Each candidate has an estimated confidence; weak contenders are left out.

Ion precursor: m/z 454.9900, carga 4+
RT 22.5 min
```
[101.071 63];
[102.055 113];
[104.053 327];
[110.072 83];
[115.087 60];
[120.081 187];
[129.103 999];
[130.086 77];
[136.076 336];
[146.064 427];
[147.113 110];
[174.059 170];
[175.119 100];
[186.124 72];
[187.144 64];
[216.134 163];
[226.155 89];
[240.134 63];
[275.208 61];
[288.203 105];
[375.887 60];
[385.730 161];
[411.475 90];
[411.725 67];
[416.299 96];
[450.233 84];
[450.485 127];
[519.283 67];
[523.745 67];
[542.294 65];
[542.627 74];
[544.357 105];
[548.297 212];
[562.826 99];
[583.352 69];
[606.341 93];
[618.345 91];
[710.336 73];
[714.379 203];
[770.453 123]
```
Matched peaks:
y1 +K: 147.113
y3 +LR: 416.299
y4 +Q: 544.357
y6 +PE: 770.453
y6++: 385.730
y9++ +PKE: 562.826
y10++ +S: 606.341
y12++ +SE: 714.379
y13+++ +K: 519.283
y14+++ +S: 548.297
y14++++: 411.475
y1-H2O: 129.103
y1-NH3: 130.086
prec-H2O++++: 450.485
Imm-Q: 101.071
Imm-E: 102.055
Imm-M: 104.053
y14++++ M+1: 411.725
Top candidate: [Carbamyl]-MSKSESPKEPEQLRK
Assignment confidence: fairly confident
Elemental formula: C75H129N23O27S | Theoretical neutral mass: 1815.9149 Da

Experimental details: Taxonomy: Homo sapiens. The sample: strain: K562; material: nuclear fraction; extract: total protein; method: nanoLC-MS/MS Q Exactive Plus, data-dependent. Enzyme used for proteolysis: trypsin. Spectra were acquired by HCD fragmentation.